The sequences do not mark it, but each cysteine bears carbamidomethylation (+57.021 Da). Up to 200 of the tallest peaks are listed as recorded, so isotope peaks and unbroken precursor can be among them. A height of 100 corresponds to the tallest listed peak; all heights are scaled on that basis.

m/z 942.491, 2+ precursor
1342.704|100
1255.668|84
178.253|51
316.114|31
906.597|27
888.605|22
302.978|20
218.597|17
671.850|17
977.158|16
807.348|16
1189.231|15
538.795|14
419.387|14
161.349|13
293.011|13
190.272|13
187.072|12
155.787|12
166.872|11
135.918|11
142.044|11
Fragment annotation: 1255.668 (y11), 1342.704 (y12), 671.850 (y12^2), 187.072 (b2), 316.114 (b3)
Proposed peptides:
1. GEELLSPLNLEQAAYAR[Label:13C(6)15N(4)] (confidence 0.90)
Molecular formula: C76[13C]6H132N18[15N]4O28
Monoisotopic mass: 1882.9664 Da
Intensity explained: 45%
Cleavages seen: 4 of 16
Precursor neutral mass: 1882.967 Da
Residues the ladder does not order: G1-E2, P7-R17

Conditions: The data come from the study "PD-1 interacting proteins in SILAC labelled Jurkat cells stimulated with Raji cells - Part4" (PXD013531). The sample analysed here came from Homo sapiens. Sample details: strain: Jurkat T cells with heavy-labelled Raji B cells; material: PD-1-OST affinity-purified complexes from cell lysate; extract: Strep-Tactin affinity purification. Cleaved with trypsin. The measurements were made on Orbitrap Fusion Lumos. Fragment m/z values are singly charged equivalents where a charge could be assigned, and as recorded otherwise.